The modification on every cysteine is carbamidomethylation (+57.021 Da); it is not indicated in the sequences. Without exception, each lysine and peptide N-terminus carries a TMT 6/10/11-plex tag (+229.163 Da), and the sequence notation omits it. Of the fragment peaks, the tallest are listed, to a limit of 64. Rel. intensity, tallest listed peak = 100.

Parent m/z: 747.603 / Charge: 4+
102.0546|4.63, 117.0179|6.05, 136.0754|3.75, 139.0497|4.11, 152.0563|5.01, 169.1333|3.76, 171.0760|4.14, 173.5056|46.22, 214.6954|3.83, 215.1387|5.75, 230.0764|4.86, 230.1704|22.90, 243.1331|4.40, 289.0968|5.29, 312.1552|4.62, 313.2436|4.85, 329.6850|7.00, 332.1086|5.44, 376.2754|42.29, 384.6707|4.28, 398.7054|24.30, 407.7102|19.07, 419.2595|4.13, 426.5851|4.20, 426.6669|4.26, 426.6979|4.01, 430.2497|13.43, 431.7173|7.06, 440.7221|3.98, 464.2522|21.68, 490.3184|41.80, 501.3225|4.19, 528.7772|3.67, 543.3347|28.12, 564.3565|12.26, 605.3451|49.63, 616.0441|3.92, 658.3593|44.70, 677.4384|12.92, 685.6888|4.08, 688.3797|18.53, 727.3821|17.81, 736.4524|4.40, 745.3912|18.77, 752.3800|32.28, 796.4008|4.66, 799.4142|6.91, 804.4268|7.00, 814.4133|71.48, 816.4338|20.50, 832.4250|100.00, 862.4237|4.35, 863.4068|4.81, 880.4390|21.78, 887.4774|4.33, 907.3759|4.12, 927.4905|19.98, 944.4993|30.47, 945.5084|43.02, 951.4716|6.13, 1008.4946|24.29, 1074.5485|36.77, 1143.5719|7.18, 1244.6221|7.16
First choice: EALDSSLESTLDNSCQGAQM(+15.99)DNK [almost certain]
Elemental formula: C114[13C]8H201N31[15N]2O49S2; Calculated monoisotopic mass: 2986.3901 Da; Intensity explained: 73%; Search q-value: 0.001; From protein: Nuclear receptor coactivator 7 (NCOA7, Q8NI08); Protein positions: 604-626; Observed mass: 2986.383 Da; Residues whose order the peaks leave open: E1-A2, S9-Q16
Peak labels: y1 = 376.28; y2 = 490.32; y3 = 605.35; y4 = 752.38; y5 = 880.44; y5++ = 440.72; y6 = 951.47; y7 = 1008.49; b2 = 430.25; b3 = 543.33; b4 = 658.36; b5 = 745.39; b6 = 832.43; b7 = 945.51; b8 = 1074.55; y4-CH4SO = 688.38; y5-H2O = 862.42; y5-H2O++ = 431.72; y6-CH4SO = 887.48; y7-CH4SO = 944.50; b5-H2O = 727.38; b6-H2O = 814.41; b7-H2O = 927.49; b9-H2O = 1143.57; b10-H2O = 1244.62; a6 = 804.43; internal-TL = 215.14; internal-DN = 230.08; internal-LE = 243.13; internal-CQ = 289.10; E immonium = 102.05; cleaved tag = 230.17

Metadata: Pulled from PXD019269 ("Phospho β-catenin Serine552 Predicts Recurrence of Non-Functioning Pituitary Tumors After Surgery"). Sample source (organism): Homo sapiens. Phosphoproteomic comparison of non-functioning pituitary neuroendocrine tumours grouped as non-invasive/non-recurrent, invasive and recurrent, aiming to find phosphorylation markers of recurrence after surgery. Tumour lysates were pooled per subgroup, TMT 4-plex labelled, combined, fractionated into 12 fractions and each fraction run in duplicate. Sample details: material: pituitary tumour tissue; clinical group: non-functioning pituitary tumour; extract: TiO2 phosphopeptide enrichment; tmt channels: non-invasive/non-recurrent (126), invasive (127, 129), recurrent (130); fraction: bRPLC fraction 9. The proteins underwent trypsin digestion. These are HCD spectra acquired on LTQ Orbitrap.